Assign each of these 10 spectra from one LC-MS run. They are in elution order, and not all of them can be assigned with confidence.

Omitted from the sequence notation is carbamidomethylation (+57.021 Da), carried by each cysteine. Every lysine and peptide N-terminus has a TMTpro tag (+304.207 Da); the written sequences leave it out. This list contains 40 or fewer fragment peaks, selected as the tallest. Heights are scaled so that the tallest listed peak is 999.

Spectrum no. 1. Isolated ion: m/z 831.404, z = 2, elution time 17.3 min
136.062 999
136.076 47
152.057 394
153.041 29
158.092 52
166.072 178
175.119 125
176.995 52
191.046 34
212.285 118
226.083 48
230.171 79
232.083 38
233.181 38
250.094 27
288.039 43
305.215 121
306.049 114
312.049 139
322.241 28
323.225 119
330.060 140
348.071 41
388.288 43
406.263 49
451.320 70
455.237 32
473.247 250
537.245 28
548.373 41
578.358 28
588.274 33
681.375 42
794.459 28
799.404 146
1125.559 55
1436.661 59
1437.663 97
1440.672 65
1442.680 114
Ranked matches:
#1 TSSTLSEDQM[+15.9949]SR, 90%
Chemical formula: C59[13C]7H113N17[15N]2O28S; Source protein: Phosphatidylinositol 3-kinase catalytic subunit type 3 (Pik3c3, Q6PF93); Order taken from the database: S2-T4, S6-D8, Q9-S11
Assignments:
473.247 → y_4-CH4SO
799.404 → prec-CH4SO²⁺
175.119 → y_1
305.215 → intact tag
1125.559 → b_8
158.092 → y_1-NH3
406.263 → b_1
681.375 → b_4
588.274 → y_5-CH4SO
794.459 → b_5
537.245 → y_4

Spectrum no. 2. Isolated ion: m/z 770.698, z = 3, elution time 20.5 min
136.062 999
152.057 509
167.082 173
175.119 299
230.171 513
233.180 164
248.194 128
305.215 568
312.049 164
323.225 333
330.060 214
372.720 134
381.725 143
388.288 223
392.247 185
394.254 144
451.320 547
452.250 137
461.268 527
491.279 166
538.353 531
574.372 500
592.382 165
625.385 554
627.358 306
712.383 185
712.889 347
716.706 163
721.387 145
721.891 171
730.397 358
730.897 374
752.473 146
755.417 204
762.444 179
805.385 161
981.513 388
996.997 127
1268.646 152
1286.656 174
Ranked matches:
#1 M[+15.9949]CQETTVS[+79.9663]PNHSSK, 55%
#2 M[+15.9949]CQET[+79.9663]TVSPNHSSK, 25%
#3 M[+15.9949]CQETT[+79.9663]VSPNHSSK, 10%
Source protein: Hemogen (Hemgn, Q9ERZ0)
Assignments, taking the likeliest candidate:
305.215 → intact tag
625.385 → y_3
451.320 → y_1
538.353 → y_2
762.444 → y_4
805.385 → b_4-CH4SO
381.725 → y_4²⁺
452.250 → b_1
372.720 → y_4-H2O²⁺

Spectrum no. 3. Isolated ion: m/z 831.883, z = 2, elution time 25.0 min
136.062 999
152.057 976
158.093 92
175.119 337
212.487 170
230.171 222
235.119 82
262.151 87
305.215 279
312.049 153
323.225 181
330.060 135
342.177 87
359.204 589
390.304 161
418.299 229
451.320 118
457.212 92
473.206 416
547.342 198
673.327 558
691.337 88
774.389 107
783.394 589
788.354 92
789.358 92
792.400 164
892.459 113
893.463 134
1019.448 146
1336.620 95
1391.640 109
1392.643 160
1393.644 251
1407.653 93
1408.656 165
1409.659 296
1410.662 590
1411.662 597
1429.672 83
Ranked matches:
#1 LETEDTSGS[+79.9663]PSR, 60%
#2 LETEDT[+79.9663]SGSPSR, 20%
#3 LETEDTS[+79.9663]GSPSR, 20%
Source protein: Lamin-B2 (Lmnb2, P21619)
Assignments, taking the likeliest candidate:
359.204 → y_3
673.327 → y_7-H3PO4
175.119 → y_1
305.215 → intact tag
418.299 → b_1
547.342 → b_2
390.304 → a_1
892.459 → b_5
158.093 → y_1-NH3
789.358 → y_8-H3PO4 13C
788.354 → y_8-H3PO4
262.151 → y_2
342.177 → y_3-NH3

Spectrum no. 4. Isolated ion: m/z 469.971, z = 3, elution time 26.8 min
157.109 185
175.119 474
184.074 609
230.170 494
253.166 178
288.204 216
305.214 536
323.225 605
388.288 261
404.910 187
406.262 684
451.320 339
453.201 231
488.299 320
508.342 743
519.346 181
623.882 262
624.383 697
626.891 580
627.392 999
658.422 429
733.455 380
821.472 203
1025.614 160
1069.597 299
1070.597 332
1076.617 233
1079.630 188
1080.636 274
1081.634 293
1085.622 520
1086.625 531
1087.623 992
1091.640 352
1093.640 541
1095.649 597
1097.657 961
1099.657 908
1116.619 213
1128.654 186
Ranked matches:
#1 TLRPQGK, 99%
Chemical formula: C50[13C]14H112N14[15N]4O16; Source protein: Lipase maturation factor 2 (Lmf2, Q8C3X8); Order taken from the database: P4-Q5
Assignments:
508.342 → y_2
406.262 → b_1
305.214 → intact tag
658.422 → b_3-NH3
733.455 → y_4
451.320 → y_1
519.346 → b_2

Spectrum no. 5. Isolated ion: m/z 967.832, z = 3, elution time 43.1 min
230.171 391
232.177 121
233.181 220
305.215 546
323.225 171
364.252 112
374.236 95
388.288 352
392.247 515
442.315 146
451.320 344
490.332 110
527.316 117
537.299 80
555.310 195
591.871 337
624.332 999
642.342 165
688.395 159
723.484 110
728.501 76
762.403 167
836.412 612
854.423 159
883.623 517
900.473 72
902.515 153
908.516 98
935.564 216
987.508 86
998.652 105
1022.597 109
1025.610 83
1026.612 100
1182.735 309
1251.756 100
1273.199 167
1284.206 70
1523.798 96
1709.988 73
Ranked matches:
#1 SYS[+79.9663]PDGKES[+79.9663]PSDKK, 99%
Chemical formula: C96[13C]28H203N21[15N]8O44P2; Order taken from the database: S3-S9, P10-S11
Assignments:
624.332 → b_3-H3PO4
836.412 → b_5-H3PO4
305.215 → intact tag
883.623 → y_2
392.247 → b_1
451.320 → y_1
591.871 → y_5²⁺
1182.735 → y_5
935.564 → y_9-H3PO4²⁺
555.310 → b_2
442.315 → y_2²⁺
527.316 → a_2
364.252 → a_1
490.332 → internal GK
998.652 → y_3
1251.756 → y_6-H3PO4
537.299 → b_2-H2O

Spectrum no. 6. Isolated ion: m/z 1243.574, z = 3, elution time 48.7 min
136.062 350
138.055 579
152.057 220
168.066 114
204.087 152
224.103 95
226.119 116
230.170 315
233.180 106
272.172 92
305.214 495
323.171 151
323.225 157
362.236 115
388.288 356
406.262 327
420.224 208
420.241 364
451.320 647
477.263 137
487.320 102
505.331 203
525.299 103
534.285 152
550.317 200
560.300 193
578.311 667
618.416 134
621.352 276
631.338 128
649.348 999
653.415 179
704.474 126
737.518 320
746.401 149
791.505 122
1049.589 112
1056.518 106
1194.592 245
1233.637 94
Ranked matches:
#1 DGTAPPPQS[+79.9663]PSSPGSGQDEDWSDEESPRK, 40%
#2 DGTAPPPQSPSSPGSGQDEDWS[+79.9663]DEESPRK, 25%
#3 DGTAPPPQSPSS[+79.9663]PGSGQDEDWSDEESPRK, 10%
#4 DGTAPPPQSPS[+79.9663]SPGSGQDEDWSDEESPRK, 5%
#5 something else, 20%
Source protein: Protein kinase C and casein kinase II substrate protein 3 (Pacsin3, Q99JB8)
Assignments, taking the likeliest candidate:
649.348 → b_4
578.311 → b_3
451.320 → y_1
305.214 → intact tag
420.241 → b_1
621.352 → a_4
420.224 → internal PPPQ
550.317 → a_3
560.300 → b_3-H2O
323.171 → internal PPQ
746.401 → b_5
477.263 → b_2
631.338 → b_4-H2O
704.474 → y_3
791.505 → y_4
226.119 → internal PQ
1049.589 → y_6
525.299 → y_6²⁺
1233.637 → y_8-H2O

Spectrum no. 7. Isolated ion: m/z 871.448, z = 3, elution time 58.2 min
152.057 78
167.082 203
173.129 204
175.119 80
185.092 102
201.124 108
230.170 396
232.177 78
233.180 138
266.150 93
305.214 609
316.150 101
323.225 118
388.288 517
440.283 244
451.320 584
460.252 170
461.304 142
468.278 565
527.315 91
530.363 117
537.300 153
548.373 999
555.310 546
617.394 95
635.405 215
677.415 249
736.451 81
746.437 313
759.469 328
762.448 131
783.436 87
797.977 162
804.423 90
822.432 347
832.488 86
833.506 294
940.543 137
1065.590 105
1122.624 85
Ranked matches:
#1 YSPTS[+79.9663]PKYS[+79.9663]PTSPK, 85%
#2 YSPT[+79.9663]SPKYS[+79.9663]PTSPK, 10%
#3 YS[+79.9663]PTSPKYS[+79.9663]PTSPK, 5%
Chemical formula: C94[13C]21H183N19[15N]6O38P2; Source protein: DNA-directed RNA polymerase II subunit RPB1 (Polr2a, P08775); Order taken from the database: P3-S9
Assignments, taking the likeliest candidate:
548.373 → y_2
305.214 → intact tag
451.320 → y_1
468.278 → b_1
555.310 → b_2
822.432 → b_5-H3PO4
833.506 → y_5
440.283 → a_1
635.405 → y_3
167.082 → internal SP-H2O
797.977 → y_9-H3PO4²⁺
537.300 → b_2-H2O
530.363 → y_2-H2O
1065.590 → y_7-H3PO4
185.092 → internal SP
617.394 → y_3-H2O
527.315 → a_2
736.451 → y_4

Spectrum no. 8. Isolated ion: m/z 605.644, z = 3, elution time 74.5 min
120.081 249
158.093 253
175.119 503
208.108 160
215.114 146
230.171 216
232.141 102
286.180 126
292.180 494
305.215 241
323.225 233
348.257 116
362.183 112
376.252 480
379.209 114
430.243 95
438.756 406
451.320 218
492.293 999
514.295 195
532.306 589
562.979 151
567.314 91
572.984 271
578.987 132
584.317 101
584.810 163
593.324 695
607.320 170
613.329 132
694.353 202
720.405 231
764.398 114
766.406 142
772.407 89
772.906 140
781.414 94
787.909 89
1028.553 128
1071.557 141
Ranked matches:
#1 ASS[+79.9663]PPDRIDIFGR, 95%
#2 AS[+79.9663]SPPDRIDIFGR, 5%
Chemical formula: C70[13C]7H125N20[15N]2O26P; Source protein: Arginine and glutamate-rich protein 1 (Arglu1, Q3UL36); Order taken from the database: S2-S3, P4-D6
Assignments, taking the likeliest candidate:
492.293 → y_4
593.324 → y_10²⁺
532.306 → b_3-H3PO4
175.119 → y_1
376.252 → b_1
438.756 → y_7²⁺
572.984 → prec-H3PO4³⁺
158.093 → y_1-NH3
120.081 → immonium F
305.215 → intact tag
720.405 → y_6
694.353 → internal PPDRID
607.320 → y_5
584.810 → y_10-NH3²⁺
215.114 → y_2-NH3
1071.557 → y_9-NH3
613.329 → b_9-H3PO4²⁺
348.257 → a_1
379.209 → y_3
362.183 → y_3-NH3
232.141 → y_2
584.317 → y_10-H2O²⁺
430.243 → y_7-NH3²⁺

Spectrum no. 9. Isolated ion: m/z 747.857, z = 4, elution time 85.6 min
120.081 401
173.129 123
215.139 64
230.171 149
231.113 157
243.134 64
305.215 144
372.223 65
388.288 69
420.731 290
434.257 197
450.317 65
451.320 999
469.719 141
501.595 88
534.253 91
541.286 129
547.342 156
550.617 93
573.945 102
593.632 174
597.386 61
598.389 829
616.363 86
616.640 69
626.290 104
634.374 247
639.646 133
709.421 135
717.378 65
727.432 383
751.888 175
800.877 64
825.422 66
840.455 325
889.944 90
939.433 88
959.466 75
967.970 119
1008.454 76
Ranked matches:
#1 ELSHS[+79.9663]PPRENS[+79.9663]FESSLEFK, 80%
#2 ELSHS[+79.9663]PPRENSFES[+79.9663]SLEFK, 10%
#3 ELSHS[+79.9663]PPRENSFESS[+79.9663]LEFK, 5%
Source protein: Serine/arginine repetitive matrix protein 2 (Srrm2, Q8BTI8)
Assignments, taking the likeliest candidate:
451.320 → y_1
598.389 → y_2
120.081 → immonium F
727.432 → y_3
840.455 → b_5-H3PO4
420.731 → b_5-H3PO4²⁺
634.374 → b_3
434.257 → b_1
547.342 → b_2
305.215 → intact tag
469.719 → b_5²⁺
709.421 → y_3-H2O
616.363 → b_3-H2O
717.378 → b_10-H3PO4²⁺
800.877 → b_11-H3PO4²⁺
243.134 → internal LE
215.139 → internal LE-CO

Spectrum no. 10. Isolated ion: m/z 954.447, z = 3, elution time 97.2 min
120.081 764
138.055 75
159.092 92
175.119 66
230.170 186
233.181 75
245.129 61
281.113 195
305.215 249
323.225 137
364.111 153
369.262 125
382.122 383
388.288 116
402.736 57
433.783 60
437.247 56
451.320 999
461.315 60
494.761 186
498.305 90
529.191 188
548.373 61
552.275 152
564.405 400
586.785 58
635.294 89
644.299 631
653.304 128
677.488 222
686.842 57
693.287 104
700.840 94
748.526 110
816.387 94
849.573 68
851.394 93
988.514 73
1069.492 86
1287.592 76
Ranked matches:
#1 RGTGQS[+79.9663]DDS[+79.9663]DIWDDTALIK, 85%
#2 RGTGQS[+79.9663]DDSDIWDDT[+79.9663]ALIK, 5%
Chemical formula: C103[13C]14H189N27[15N]4O47P2; Source protein: Survival motor neuron protein (Smn1, P97801); Order taken from the database: G2-Q5, S6-D14
Assignments, taking the likeliest candidate:
451.320 → y_1
564.405 → y_2
305.215 → intact tag
677.488 → y_3
494.761 → b_7-H3PO4²⁺
552.275 → b_8-H3PO4²⁺
748.526 → y_4
693.287 → b_10-H3PO4²⁺
159.092 → immonium W
988.514 → b_7-H3PO4
849.573 → y_5
461.315 → b_1
402.736 → b_5²⁺
437.247 → b_6-H3PO4²⁺

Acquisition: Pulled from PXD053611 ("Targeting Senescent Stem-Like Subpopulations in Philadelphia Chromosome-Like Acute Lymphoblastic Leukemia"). Organism: Mus musculus. Cells were lysed, digested, desalted and labelled with TMT16, then pooled. The pool was separated by high-pH HPLC into 40 fractions concatenated to 20. Phosphopeptides were enriched with TiO2 and analysed on a Q Exactive HF. Experimental condition: run type: fraction series; material: leukemia cells from xenograft; health: CRLF2-rearranged Ph-like B-cell acute lymphoblastic leukemia; treatment: ruxolitinib in vivo; extract: TiO2 phosphopeptide enrichment; mixed channels: ruxolitinib 0, 3, 7, 28, 56 days in two xenograft models; fraction: 12. Digestion enzyme: trypsin. Measured on Q Exactive HF (HCD).